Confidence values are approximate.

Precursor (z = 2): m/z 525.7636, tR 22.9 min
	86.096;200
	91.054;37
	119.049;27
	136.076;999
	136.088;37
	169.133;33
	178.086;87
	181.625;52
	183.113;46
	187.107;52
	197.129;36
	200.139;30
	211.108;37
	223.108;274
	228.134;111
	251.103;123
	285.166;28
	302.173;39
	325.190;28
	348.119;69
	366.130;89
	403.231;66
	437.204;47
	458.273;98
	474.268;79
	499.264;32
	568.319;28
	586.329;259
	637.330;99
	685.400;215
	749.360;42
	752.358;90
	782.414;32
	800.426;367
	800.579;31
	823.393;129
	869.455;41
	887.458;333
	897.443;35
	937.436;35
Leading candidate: YSDVQRPVS
Chance of being right: 0.99
Not ruled out: -
Mods: none
Molecular formula: C45H71N13O16
Error: -1.5 ppm
Backbone bonds with an ion: 6 of 8
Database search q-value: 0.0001
Observed mass: 1049.513 Da
Ion assignments: 136.076 is immonium Y | 800.426 is y_7 | 887.458 is y_8 | 223.108 is a_2 | 586.329 is y_5 | 685.400 is y_6 | 251.103 is b_2 | 228.134 is VQ internal | 458.273 is y_4 | 366.130 is b_3 | 348.119 is b_3-H2O | 187.107 is y_2-H2O | 749.360 is b_6 | 869.455 is y_8-H2O | 302.173 is y_3 | 197.129 is PV internal | 169.133 is PV-CO internal | 782.414 is y_7-H2O | 499.264 is DVQR internal | 200.139 is VQ-CO internal | 285.166 is QR internal | 568.319 is y_5-H2O

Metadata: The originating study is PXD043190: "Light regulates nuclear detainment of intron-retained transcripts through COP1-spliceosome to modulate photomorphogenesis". The material is from Arabidopsis thaliana. Sample conditions: genotype: DCS3 overexpression (HA tag); treatment: immunoprecipitation bait DCS3 (HA tag). Cleaved with trypsin. Acquired on Orbitrap Fusion with HCD.